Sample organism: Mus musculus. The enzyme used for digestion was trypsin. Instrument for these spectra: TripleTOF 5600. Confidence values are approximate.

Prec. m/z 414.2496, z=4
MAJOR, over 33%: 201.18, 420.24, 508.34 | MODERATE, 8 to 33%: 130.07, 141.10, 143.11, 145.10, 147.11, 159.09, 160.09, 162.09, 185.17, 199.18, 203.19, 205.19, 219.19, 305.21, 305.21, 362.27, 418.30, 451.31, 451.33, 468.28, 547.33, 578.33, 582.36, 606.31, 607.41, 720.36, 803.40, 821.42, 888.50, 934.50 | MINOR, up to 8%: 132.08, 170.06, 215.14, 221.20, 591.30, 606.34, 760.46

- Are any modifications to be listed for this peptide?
  Yes. Mods: an iTRAQ 8-plex tag on the N-terminus and an iTRAQ 8-plex tag on K9.

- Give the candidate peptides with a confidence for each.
  [+304.2054]-DWNTLIVGK[+304.2054] (99%)

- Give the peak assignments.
  159.09 = imm(W) | 215.14 = internal TL | 305.21 = intact tag | 420.24 = b1 | 451.31 = y1 | 508.34 = y2 | 578.33 = a2 | 606.31 = b2 | 607.41 = y3 | 720.36 = b3 | 803.40 = b4-H2O | 821.42 = b4 | 934.50 = b5

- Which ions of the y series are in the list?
  y1, y2 and y3.

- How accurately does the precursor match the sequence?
  Calc. m/z 414.2501, error -1.1 ppm.

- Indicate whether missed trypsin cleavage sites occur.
  No site was missed.

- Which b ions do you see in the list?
  b1, b2, b3, b4 and b5.